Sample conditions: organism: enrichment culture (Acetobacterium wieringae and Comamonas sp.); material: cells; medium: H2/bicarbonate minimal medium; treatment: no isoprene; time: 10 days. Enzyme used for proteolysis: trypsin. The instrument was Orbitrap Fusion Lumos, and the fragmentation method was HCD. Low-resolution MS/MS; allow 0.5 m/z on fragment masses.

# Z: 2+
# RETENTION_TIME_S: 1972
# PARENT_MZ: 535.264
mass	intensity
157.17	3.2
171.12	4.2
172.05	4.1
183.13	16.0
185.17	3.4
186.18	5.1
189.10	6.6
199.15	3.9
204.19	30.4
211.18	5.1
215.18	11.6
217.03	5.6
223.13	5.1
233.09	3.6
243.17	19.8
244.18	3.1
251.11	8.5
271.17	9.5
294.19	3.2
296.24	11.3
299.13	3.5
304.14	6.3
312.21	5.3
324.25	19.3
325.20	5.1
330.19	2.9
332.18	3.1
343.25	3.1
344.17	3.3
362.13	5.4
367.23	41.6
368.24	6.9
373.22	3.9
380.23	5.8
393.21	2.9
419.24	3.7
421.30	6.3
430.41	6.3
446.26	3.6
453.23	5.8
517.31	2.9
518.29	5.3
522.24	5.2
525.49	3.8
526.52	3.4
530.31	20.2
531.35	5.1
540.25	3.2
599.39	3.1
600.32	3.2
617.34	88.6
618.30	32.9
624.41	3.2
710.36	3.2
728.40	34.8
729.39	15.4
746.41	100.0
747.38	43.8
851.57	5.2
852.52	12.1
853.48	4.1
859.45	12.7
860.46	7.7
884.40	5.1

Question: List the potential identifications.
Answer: (pyro)-QVIESYYGK (secure)

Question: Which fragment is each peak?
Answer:
a2: 183.13
y2-H2O: 186.18
y2: 204.19
b2: 211.18
a3: 296.24
b3: 324.25
y3: 367.23
y3 M+1: 368.24
b4: 453.23
b5-H2O: 522.24
y4: 530.31
y4 M+1: 531.35
b5: 540.25
y5-H2O: 599.39
y5-NH3: 600.32
y5: 617.34
y5 M+1: 618.30
y6: 746.41
y6 M+1: 747.38
y7: 859.45
y7 M+1: 860.46

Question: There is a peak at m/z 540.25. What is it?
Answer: Assignment for m/z 540.25: b5, i.e. the first 5 residues (QVIES), charge 1+.

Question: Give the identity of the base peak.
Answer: The m/z 746.41 peak is y6, meaning the last 6 residues (ESYYGK), charge 1+.

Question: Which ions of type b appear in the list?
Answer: b2, b3, b4 and b5.